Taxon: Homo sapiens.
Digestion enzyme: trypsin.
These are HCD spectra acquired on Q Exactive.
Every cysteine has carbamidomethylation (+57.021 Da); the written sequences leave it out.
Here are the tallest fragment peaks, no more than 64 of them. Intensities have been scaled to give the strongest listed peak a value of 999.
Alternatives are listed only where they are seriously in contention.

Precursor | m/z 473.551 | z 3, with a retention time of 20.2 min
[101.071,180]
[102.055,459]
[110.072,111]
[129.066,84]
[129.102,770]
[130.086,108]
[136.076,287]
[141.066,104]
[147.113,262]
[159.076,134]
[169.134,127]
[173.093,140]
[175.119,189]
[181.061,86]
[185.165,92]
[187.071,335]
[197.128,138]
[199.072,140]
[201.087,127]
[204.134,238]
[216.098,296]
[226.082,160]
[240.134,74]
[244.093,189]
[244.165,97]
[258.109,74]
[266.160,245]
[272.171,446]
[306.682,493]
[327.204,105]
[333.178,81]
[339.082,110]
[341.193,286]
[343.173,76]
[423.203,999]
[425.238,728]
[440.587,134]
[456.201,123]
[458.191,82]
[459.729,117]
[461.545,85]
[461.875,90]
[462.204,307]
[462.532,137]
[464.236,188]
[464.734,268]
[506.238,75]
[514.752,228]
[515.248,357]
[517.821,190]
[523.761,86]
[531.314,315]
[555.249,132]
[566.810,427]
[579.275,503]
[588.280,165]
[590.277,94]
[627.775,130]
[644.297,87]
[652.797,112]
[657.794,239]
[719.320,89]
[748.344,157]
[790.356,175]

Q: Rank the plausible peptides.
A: NEEQKAEQEEGK
Match confidence: very high

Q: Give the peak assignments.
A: 147.113 y1 +K, 204.134 y2 +G, 333.178 y3 +E, 590.277 y5 +QE, 719.320 y6 +E, 790.356 y7 +A, 459.729 y8++ +K, 523.761 y9++ +Q, 588.280 y10++ +E, 652.797 y11++ +E, 244.093 b2 +NE, 129.102 y1-H2O, 130.086 y1-NH3, 514.752 y9-H2O++, 515.248 y9-NH3++, 579.275 y10-H2O++, 226.082 b2-H2O, 216.098 a2, 458.191 internal-AEQE, 101.071 imm Q, 102.055 imm E

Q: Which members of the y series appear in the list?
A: y1, y2, y3, y5, y6, y7, y8, y9, y10 and y11.

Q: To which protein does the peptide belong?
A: Pinin (PNN, Q9H307), residues 300 to 311.

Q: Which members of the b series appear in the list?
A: b2.